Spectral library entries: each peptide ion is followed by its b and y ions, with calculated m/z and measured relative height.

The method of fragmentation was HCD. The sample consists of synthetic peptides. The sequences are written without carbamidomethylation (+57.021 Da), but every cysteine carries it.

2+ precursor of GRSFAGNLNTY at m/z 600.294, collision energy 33
182.081   322 "y1"
214.130   33 "b2"
260.137   6 "b5++"
283.129   348 "y2"
288.648   11 "b6++"
301.162   26 "b3"
345.670   51 "b7++"
397.172   21 "y3"
402.212   72 "b8++"
448.230   86 "b4"
459.233   7 "b9++"
509.757   128 "b10++"
510.256   52 "y4"
519.267   226 "b5"
576.289   178 "b6"
690.332   999 "b7"
803.416   551 "b8"
917.459   711 "b9"
1018.506   75 "b10"

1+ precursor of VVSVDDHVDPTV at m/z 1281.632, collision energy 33
199.144   80 "b2"
316.187   63 "y3"
615.298   172 "b6"
667.341   117 "y6"
752.357   999 "b7"
851.426   323 "b8"
966.453   780 "b9"

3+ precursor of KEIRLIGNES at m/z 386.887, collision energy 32
106.050   999 "y1"
235.092   11 "y2"
258.145   30 "b2"
264.169   110 "b4++"
320.711   291 "b5++"
371.229   32 "b3"
377.253   172 "b6++"
405.763   230 "b7++"
462.785   448 "b8++"
527.330   138 "b4"
640.414   137 "b5"
753.498   66 "b6"
810.520   246 "b7"
924.562   283 "b8"

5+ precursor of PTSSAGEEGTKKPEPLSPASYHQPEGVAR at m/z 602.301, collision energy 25
175.119   55 "y1"
199.108   212 "b2"
246.156   45 "y2"
314.674   146 "y6++"
373.172   30 "b4"
402.246   48 "y4"
437.886   670 "y12+++"
444.209   61 "b5"
447.233   90 "y8++"
466.897   182 "y13+++"
467.228   132 "b14+++"
499.579   57 "b15+++"
501.230   56 "b6"
528.765   23 "y9++"
536.943   203 "y15+++"
537.274   537 "b16+++"
566.284   361 "b17+++"
572.281   134 "y10++"
587.291   103 "b12++"
607.799   153 "y11++"
628.341   853 "y6"
630.273   125 "b7"
656.326   999 "y12++"
699.842   701 "y13++"
700.339   744 "b14++"
750.394   138 "y21+++"
751.366   130 "b22+++"
756.384   174 "y14++"
756.400   174 "y7"
759.316   41 "b8"
793.408   61 "y22+++"
794.052   65 "b23+++"
804.910   172 "y15++"
805.407   235 "b16++"
848.923   190 "b17++"
855.430   41 "y24+++"

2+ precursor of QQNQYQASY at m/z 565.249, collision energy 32
182.081   999 "y1"
257.124   67 "b2"
269.113   657 "y2"
371.167   205 "b3"
499.226   537 "b4"
662.289   262 "b5"
790.348   105 "b6"
861.385   33 "b7"
948.417   34 "b8"